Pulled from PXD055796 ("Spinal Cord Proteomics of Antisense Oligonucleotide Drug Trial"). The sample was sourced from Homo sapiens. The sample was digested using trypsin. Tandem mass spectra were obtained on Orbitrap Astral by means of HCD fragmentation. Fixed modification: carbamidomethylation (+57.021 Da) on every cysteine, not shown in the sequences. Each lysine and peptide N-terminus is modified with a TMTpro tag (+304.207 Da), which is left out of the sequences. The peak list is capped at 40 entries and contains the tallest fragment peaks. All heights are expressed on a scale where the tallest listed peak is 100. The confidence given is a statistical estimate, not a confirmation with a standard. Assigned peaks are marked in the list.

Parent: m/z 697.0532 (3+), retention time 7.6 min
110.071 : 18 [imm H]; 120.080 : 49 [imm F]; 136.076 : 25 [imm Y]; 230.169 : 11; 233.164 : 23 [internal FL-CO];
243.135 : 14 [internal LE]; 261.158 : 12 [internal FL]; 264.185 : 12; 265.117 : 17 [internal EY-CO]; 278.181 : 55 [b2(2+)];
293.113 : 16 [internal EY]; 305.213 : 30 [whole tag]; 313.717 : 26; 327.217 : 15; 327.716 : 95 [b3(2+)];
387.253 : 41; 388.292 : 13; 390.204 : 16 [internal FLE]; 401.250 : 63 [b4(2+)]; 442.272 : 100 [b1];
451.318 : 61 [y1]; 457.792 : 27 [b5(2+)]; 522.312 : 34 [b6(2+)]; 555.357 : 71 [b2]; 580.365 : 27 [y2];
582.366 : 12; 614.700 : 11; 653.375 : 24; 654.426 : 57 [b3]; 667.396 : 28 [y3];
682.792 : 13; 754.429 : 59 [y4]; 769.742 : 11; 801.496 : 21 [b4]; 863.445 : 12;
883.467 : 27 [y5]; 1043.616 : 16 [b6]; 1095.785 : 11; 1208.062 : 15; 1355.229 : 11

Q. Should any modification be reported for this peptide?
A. No, nothing to report.

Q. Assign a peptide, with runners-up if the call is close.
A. HIVFLEYESSEK
Confidence: confident, 99%